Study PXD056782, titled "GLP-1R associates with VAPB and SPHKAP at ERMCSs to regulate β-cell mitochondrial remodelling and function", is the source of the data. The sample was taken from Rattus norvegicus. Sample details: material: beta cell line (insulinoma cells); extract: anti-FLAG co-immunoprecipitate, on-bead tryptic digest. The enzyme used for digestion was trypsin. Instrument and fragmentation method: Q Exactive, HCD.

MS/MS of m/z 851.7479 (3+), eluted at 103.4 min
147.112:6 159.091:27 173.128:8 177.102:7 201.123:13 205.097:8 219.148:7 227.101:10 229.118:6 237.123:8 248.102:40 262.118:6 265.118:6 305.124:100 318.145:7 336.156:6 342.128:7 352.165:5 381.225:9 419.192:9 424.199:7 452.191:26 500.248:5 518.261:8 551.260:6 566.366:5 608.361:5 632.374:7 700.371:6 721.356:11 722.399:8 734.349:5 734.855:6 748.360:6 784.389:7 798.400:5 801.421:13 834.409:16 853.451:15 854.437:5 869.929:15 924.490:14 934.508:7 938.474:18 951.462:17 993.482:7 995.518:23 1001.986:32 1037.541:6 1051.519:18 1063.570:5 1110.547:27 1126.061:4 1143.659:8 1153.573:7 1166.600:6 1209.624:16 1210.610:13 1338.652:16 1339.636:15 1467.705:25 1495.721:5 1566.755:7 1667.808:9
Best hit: (carb)-GFGFVTYATVEEVDAAMNARPHK (0.90)
PTMs: carbamylation on the N-terminus; Molecular formula: C113H169N31O35S; Precursor mass error: +3.9 ppm; Matched intensity: 71%; Bond coverage: 19 of 22; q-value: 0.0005; Observed mass: 2552.222 Da
Assigned peaks: {"y1": 147.112, "int(VT-CO)": 173.128, "int(FG-CO)": 177.102, "int(VT)": 201.123, "int(FG)": 205.097, "int(VE)": 229.118, "int(TY-CO)": 237.123, "b2": 248.102, "int(TY)": 265.118, "b3": 305.124, "int(TYA-H2O)": 318.145, "int(TYA)": 336.156, "int(FGF)": 352.165, "y3": 381.225, "a4": 424.199, "b4": 452.191, "b5": 551.260, "y5": 608.361, "y6": 722.399, "y13²⁺": 734.349, "y13²⁺+i": 734.855, "y15²⁺": 834.409, "y7": 853.451, "y16²⁺": 869.929, "y8": 924.490, "y17²⁺": 951.462, "y18-NH3²⁺": 993.482, "y9": 995.518, "y18²⁺": 1001.986, "y19²⁺": 1051.519, "y10": 1110.547, "y21²⁺": 1153.573, "y11": 1209.624, "y12": 1338.652, "y13": 1467.705, "y14": 1566.755, "y15": 1667.808}